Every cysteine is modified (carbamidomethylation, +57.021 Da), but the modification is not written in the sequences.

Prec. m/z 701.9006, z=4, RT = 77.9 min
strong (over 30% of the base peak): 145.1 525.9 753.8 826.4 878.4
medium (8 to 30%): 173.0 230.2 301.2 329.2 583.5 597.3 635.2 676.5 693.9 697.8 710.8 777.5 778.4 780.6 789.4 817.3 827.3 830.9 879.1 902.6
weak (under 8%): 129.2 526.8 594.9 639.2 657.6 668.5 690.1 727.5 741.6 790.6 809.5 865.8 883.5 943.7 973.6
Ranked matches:
  TAGVFAEQVIRPTGLVDPVIEIRPAR 0.90
Precursor error: +0.9 ppm
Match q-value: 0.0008
Protein match: UvrABC system protein B (uvrB, A0AAX3WCL1)
Location: 581-606
Organism: Methylorubrum extorquens
Marked peaks: {"145.1": "a2", "173.0": "b2", "230.2": "b3", "301.2": "a4", "329.2": "b4", "525.9": "y9^2", "583.5": "y10^2", "597.3": "y16^3", "635.2": "y17^3 or b12^2", "676.5": "b7", "697.8": "precursor-H2O^4", "710.8": "y19^3", "741.6": "y6", "753.8": "y20^3", "777.5": "y21^3", "817.3": "y15^2", "826.4": "y22^3", "878.4": "y24^3 or b17^2"}

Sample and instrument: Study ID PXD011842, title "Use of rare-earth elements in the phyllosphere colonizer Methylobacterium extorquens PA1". Taxonomy: Methylorubrum extorquens PA1. Peptides were generated by digestion with trypsin. Fragmentation by HCD; spectra measured on Orbitrap Fusion. Fragments were measured at unit resolution, so match them within 0.5 m/z.